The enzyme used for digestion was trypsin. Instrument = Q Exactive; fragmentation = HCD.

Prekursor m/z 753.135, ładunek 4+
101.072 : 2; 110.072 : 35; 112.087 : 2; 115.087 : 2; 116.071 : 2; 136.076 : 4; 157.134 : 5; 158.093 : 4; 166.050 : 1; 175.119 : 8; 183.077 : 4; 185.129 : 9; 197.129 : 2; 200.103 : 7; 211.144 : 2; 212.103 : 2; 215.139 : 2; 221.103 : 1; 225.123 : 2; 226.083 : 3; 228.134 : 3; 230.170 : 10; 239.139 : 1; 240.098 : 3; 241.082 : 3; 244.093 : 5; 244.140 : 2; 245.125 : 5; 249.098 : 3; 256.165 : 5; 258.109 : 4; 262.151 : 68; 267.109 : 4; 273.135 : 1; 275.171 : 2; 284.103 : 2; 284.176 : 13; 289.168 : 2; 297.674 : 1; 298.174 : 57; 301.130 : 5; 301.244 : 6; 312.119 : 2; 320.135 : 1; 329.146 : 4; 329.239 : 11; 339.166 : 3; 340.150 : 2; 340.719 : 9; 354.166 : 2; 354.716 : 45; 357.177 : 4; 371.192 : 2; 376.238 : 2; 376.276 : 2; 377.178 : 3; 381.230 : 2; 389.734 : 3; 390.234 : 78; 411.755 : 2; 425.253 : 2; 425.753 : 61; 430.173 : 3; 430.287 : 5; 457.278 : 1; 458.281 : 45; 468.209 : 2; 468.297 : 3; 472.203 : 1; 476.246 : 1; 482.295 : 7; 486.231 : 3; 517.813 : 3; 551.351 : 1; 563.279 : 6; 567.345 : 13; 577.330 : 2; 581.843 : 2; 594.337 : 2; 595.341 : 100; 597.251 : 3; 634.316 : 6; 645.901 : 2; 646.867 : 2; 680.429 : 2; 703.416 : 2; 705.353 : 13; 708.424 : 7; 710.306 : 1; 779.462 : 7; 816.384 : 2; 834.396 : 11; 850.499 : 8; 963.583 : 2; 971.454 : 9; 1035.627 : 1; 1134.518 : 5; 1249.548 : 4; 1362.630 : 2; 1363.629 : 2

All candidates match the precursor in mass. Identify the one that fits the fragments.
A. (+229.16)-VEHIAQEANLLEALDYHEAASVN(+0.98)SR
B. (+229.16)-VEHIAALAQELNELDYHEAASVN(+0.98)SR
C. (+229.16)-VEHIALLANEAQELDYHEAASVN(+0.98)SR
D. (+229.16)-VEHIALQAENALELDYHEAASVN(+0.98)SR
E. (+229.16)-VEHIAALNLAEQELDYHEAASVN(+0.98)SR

B = (+229.16)-VEHIAALAQELNELDYHEAASVN(+0.98)SR.

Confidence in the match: almost certain, 99%
Assignments:
175.119 y1
262.151 y2
377.178 y3
476.246 y4
563.279 y5
634.316 y6
705.353 y7
834.396 y8
971.454 y9
486.231 y9^2
1134.518 y10
1249.548 y11
1362.630 y12
329.239 b1
458.281 b2
595.341 b3
298.174 b3^2
708.424 b4
354.716 b4^2
779.462 b5
390.234 b5^2
850.499 b6
425.753 b6^2
963.583 b7
482.295 b7^2
517.813 b8^2
581.843 b9^2
158.093 y1-NH3
244.140 y2-H2O
245.125 y2-NH3
273.135 y5-H2O^2
816.384 y8-H2O
577.330 b3-H2O
289.168 b3-H2O^2
381.230 b5-H2O^2
301.244 a1
430.287 a2
567.345 a3
680.429 a4
157.134 int. IA-CO
185.129 int. IA
200.103 int. AQ
226.083 int. NE-H2O
228.134 int. LN
240.098 int. QE-H2O
244.093 int. NE
249.098 int. EH-H2O
256.165 int. IAA
258.109 int. QE
267.109 int. EH
301.130 int. YH
329.146 int. AQE
339.166 int. ELN-H2O
357.177 int. ELN
371.192 int. QEL
430.173 int. YHE
472.203 int. NELD
101.072 imm Q
110.072 imm H
112.087 imm R-NH3
136.076 imm Y
230.170 whole tag
1363.629 y12+i